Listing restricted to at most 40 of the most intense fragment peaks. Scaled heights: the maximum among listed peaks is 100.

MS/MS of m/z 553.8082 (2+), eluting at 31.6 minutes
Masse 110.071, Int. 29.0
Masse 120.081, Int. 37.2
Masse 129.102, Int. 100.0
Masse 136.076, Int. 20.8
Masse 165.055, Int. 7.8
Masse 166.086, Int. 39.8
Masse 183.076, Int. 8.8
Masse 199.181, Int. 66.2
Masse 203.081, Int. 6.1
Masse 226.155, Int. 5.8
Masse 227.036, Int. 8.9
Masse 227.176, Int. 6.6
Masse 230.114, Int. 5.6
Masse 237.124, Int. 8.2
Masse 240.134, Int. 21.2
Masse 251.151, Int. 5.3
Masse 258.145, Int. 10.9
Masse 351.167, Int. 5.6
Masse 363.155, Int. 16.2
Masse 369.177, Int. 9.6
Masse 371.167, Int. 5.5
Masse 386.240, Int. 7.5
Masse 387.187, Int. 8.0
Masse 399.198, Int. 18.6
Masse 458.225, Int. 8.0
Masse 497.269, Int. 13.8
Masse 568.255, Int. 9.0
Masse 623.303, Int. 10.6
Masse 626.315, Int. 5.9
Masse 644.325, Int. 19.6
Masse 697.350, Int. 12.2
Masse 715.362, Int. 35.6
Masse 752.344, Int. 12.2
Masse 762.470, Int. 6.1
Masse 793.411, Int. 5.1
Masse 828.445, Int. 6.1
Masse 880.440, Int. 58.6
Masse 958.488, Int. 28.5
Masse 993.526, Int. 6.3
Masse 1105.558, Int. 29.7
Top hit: LIKEKEEAF (confidence 99%)
Modified residues: none | Elemental formula: C51H83N11O16 | Calculated mass: 1105.6019 Da | Bond coverage: 6 of 8 | Protein's organism: Homo sapiens | Order not fixed by the main ion series: K5-E7
Annotated peaks:
199.181 → a2
880.440 → y7
166.086 → y1
120.081 → immonium F
497.269 → y8^2
752.344 → y6
623.303 → y5
369.177 → int(EKE-H2O)
237.124 → y2
387.187 → int(EKE)
458.225 → int(KEEA)
386.240 → int(KEK)
227.176 → b2
993.526 → y8

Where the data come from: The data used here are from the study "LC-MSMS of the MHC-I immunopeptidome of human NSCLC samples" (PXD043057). This one is from Homo sapiens. Experimental condition: material: lung tumor tissue; clinical group: non-small cell lung carcinoma; extract: MHC class I immunoprecipitation (W6/32), eluted peptides. Keep in mind that nobody digested this sample with a protease before measuring it. Instrument | orbitrap.